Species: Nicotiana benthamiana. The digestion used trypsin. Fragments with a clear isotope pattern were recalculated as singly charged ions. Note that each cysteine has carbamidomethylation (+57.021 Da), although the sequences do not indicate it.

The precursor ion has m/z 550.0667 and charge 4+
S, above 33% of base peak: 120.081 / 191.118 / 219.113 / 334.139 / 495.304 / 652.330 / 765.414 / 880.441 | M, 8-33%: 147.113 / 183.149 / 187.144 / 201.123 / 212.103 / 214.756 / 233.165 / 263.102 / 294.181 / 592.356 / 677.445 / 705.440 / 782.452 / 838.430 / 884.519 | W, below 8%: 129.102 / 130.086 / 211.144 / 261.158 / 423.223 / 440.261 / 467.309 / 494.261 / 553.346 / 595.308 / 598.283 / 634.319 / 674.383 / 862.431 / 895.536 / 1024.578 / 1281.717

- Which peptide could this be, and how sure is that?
  AGRPIPIPNSGLQ(deam)ITQLGHVK, probability 98%

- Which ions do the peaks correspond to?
    495.304 b5
  705.440 b7
  677.445 a7
  592.356 b6
  782.452 y7
  147.113 y1
  440.261 y4
  598.283 int PNSGLQ(deam)
  1024.578 y9
  553.346 y5
  895.536 y8
  129.102 y1-H2O
  467.309 a5
  1281.717 y12
  130.086 y1-NH3

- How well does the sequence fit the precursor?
  The theoretical m/z is 550.0667, which gives an error of -0.1 ppm.

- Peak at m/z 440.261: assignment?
  The peak at m/z 440.261 belongs to y4, i.e. the last 4 residues (GHVK), charge 1+.

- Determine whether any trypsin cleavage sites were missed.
  The peptide contains none.